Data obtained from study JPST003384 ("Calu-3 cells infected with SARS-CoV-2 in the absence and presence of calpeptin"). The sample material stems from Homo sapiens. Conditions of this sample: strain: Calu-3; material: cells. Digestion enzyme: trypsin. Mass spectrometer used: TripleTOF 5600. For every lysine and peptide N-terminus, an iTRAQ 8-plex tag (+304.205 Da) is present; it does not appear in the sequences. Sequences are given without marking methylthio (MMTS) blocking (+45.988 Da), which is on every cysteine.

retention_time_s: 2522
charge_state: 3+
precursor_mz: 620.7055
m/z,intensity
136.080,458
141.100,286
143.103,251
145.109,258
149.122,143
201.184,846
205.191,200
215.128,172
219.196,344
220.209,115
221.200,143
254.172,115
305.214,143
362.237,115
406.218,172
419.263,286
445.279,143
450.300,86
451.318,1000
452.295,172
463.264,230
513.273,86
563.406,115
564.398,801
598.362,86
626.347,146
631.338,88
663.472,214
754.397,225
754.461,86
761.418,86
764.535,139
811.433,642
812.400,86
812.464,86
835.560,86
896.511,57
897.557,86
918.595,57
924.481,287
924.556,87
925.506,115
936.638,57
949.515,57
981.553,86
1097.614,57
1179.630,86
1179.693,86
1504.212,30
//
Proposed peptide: GTYQGLTATVLK, probability 99%
Mass error: -1.7 ppm; Intensity explained: 37%; Protein match: Tricarboxylate transport protein, mitochondrial (SLC25A1, P53007); Position in protein: 179-190; Organism: Homo sapiens; Residues the ladder does not order: T2-Y3, L6-T7, A8-T9
Fragment ions: 305.21 whole tag; 362.24 b1; 445.28 b2-H2O; 451.32 y1; 564.40 y2; 626.35 b3; 663.47 y3; 754.40 b4; 811.43 b5; 835.56 y5; 918.60 y6-H2O; 1179.63 b9-H2O